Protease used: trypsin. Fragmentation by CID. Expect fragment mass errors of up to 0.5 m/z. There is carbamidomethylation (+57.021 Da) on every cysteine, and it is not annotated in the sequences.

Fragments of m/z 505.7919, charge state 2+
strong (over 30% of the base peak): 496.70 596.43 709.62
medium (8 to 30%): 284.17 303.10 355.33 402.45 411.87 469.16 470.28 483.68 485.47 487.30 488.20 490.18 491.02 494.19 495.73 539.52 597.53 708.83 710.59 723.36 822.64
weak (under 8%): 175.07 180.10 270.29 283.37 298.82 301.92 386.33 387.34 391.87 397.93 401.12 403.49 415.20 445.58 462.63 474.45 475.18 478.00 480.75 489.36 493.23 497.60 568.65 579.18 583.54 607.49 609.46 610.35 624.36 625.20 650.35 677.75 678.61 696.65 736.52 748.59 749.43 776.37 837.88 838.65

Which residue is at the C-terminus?
Arginine, written R.

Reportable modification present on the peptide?
The answer is no.

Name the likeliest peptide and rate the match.
STILGHVQR (confident, 99%)

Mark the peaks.
y5 596.43, p-H2O^2+ 496.70, y6 709.62, y7^2+ 411.87, y4 539.52, b3-H2O 284.17, y5 13C 597.53, y3 402.45, y2 303.10, y6 13C 710.59, y7 822.64, b6 609.46, y3 13C 403.49

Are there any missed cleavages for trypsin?
No missed cleavages.

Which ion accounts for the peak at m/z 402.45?
m/z 402.45: y3, the last 3 residues (VQR), charge 1+.

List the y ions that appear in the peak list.
y2, y3, y4, y5, y6 and y7.